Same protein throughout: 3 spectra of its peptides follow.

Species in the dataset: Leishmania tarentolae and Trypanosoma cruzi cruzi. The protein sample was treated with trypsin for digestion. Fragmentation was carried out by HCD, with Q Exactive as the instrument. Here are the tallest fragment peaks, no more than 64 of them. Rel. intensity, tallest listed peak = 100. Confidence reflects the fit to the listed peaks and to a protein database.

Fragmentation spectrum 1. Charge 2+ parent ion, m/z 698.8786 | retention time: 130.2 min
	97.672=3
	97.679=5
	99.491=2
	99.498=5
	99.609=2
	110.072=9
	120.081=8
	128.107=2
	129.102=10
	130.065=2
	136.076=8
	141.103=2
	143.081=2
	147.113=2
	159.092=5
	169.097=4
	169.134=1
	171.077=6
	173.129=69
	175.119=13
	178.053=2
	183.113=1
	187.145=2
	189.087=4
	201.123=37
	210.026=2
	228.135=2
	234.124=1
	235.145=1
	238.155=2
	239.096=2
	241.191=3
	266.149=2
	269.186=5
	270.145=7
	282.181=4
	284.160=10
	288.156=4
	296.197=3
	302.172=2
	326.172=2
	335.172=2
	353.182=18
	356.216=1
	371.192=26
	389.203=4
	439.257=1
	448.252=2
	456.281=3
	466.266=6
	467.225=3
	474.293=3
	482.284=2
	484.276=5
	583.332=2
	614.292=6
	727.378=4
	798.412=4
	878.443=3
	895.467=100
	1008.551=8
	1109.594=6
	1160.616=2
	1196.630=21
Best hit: SISTLPALFYER, probability 0.99
Ions assigned: 175.12 y(1) +R, 467.23 y(3) +YE, 614.29 y(4) +F, 727.38 y(5) +L, 798.41 y(6) +A, 895.47 y(7) +P, 1008.55 y(8) +L, 1109.59 y(9) +T, 1196.63 y(10) +S, 201.12 b(2) +SI, 288.16 b(3) +S, 389.20 b(4) +T, 878.44 y(7)-NH3, 183.11 b(2)-H2O, 270.15 b(3)-H2O, 371.19 b(4)-H2O, 484.28 b(5)-H2O, 173.13 a(2), 141.10 int. PA-CO, 169.10 int. PA, 171.08 int. ST-H2O, 189.09 int. ST, 282.18 int. LPA, 284.16 int. IST-H2O, 302.17 int. IST, 120.08 imm. F, 136.08 imm. Y

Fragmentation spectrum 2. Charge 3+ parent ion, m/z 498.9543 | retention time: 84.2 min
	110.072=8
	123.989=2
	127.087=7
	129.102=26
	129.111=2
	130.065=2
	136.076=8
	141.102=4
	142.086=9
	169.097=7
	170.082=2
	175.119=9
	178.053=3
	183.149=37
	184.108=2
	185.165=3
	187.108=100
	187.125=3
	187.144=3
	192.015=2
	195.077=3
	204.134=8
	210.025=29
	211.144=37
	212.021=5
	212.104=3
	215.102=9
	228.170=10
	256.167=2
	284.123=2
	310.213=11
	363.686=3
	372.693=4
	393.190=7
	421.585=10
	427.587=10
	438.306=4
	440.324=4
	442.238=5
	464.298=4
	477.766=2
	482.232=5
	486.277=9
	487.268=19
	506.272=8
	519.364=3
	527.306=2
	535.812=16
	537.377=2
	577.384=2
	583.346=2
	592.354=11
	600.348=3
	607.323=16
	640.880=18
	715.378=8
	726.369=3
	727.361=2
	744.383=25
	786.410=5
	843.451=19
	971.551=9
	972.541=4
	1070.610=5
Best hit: DVPLVKVHTIMSR, probability 0.99
Ions assigned: 175.12 y(1) +R, 393.19 y(3) +MS, 506.27 y(4) +I, 607.32 y(5) +T, 744.38 y(6) +H, 372.69 y(6)(2+), 843.45 y(7) +V, 971.55 y(8) +K, 486.28 y(8)(2+), 1070.61 y(9) +V, 535.81 y(9)(2+), 592.35 y(10)(2+) +L, 640.88 y(11)(2+) +P, 427.59 y(11)(3+), 215.10 b(2) +DV, 726.37 y(6)-H2O, 727.36 y(6)-NH3, 363.69 y(6)-H2O(2+), 477.77 y(8)-NH3(2+), 527.31 y(9)-NH3(2+), 583.35 y(10)-H2O(2+), 972.54 b(9)-NH3, 187.11 a(2), 183.15 int. PL-CO, 211.14 int. PL, 228.17 int. VK, 310.21 int. VPL, 438.31 int. PLVK, 440.32 int. LVKV, 464.30 int. VKVH, 537.38 int. PLVKV, 110.07 imm. H

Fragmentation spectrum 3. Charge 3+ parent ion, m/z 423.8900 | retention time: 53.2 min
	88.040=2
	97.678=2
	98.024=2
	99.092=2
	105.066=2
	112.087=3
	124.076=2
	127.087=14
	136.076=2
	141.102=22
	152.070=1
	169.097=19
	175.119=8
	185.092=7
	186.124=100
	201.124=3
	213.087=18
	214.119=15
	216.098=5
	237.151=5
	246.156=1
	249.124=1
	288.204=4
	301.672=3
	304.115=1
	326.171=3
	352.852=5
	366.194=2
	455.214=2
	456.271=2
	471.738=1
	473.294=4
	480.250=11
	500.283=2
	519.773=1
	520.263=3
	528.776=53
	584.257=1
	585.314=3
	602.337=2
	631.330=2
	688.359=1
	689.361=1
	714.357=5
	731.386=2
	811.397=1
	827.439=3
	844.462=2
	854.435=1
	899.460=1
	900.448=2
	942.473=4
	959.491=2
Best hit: NVPDIEEARAR, probability 0.99
Ions assigned: 175.12 y(1) +R, 246.16 y(2) +A, 473.29 y(4) +AR, 237.15 y(4)(2+), 602.34 y(5) +E, 301.67 y(5)(2+), 731.39 y(6) +E, 366.19 y(6)(2+), 844.46 y(7) +I, 959.49 y(8) +D, 480.25 y(8)(2+), 528.78 y(9)(2+) +P, 352.85 y(9)(3+), 214.12 b(2) +NV, 456.27 y(4)-NH3, 585.31 y(5)-NH3, 714.36 y(6)-NH3, 827.44 y(7)-NH3, 942.47 y(8)-NH3, 471.74 y(8)-NH3(2+), 519.77 y(9)-H2O(2+), 520.26 y(9)-NH3(2+), 186.12 a(2), 185.09 int. PD-CO, 213.09 int. PD, 326.17 int. PDI, 455.21 int. PDIE, 584.26 int. PDIEE, 88.04 imm. D, 112.09 imm. R-NH3

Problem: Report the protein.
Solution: Uncharacterized protein (LtaPh_2710600, A0A640KKI3, Leishmania tarentolae).

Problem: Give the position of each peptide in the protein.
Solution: NVPDIEEARAR (176-186), SISTLPALFYER (565-576), DVPLVKVHTIMSR (848-860).

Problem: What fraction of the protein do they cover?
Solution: They account for 36 of the protein's 996 residues (4%).